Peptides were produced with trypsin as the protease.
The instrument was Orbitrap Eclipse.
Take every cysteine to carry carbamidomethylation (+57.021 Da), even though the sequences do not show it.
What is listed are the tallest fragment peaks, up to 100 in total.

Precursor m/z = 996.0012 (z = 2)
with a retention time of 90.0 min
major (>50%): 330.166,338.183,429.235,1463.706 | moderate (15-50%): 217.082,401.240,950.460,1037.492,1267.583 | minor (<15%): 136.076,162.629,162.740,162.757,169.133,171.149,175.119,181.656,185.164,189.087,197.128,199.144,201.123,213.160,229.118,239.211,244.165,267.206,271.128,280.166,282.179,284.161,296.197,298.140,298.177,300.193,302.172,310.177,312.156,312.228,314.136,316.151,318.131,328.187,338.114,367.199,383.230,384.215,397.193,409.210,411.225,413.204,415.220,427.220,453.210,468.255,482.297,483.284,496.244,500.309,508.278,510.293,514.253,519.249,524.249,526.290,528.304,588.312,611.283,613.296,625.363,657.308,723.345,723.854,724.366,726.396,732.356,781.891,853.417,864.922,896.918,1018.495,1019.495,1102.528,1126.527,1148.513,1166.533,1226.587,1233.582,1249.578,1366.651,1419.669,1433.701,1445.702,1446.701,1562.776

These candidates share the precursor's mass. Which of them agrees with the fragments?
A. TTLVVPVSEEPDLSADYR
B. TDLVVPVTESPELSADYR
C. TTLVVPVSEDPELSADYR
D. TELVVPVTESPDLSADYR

Option B, TDLVVPVTESPELSADYR.

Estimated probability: 99%
Explained peaks: 136.076 [immonium Y] | 169.133 [int. VP-CO] | 171.149 [int. VV-CO] | 175.119 [y1] | 185.164 [int. LV-CO] | 189.087 [a2] | 197.128 [int. VP] | 199.144 [int. VV] | 201.123 [int. VT] | 213.160 [int. LV] | 217.082 [b2] | 229.118 [int. DL] | 280.166 [int. PVT-H2O] | 296.197 [int. VVP] | 298.177 [int. PVT] | 302.172 [a3] | 312.156 [b3-H2O] | 312.228 [int. LVV] | 314.136 [int. ESP] | 318.131 [int. TES] | 328.187 [int. DLV] | 330.166 [b3] | 338.183 [y2] | 401.240 [a4] | 411.225 [b4-H2O] | 427.220 [int. PVTE] | 429.235 [b4] | 453.210 [y3] | 500.309 [a5] | 510.293 [b5-H2O] | 514.253 [int. PVTES] | 519.249 [y9++] | 524.249 [y4] | 528.304 [b5] | 611.283 [y5] | 625.363 [b6] | 723.345 [y13-H2O++] | 724.366 [y6] | 732.356 [y13++] | 781.891 [y14++] | 950.460 [y8] | 1037.492 [y9] | 1166.533 [y10] | 1249.578 [y11-H2O] | 1267.583 [y11] | 1366.651 [y12] | 1445.702 [y13-H2O] | 1446.701 [y13-H2O isotope] | 1463.706 [y13] | 1562.776 [y14]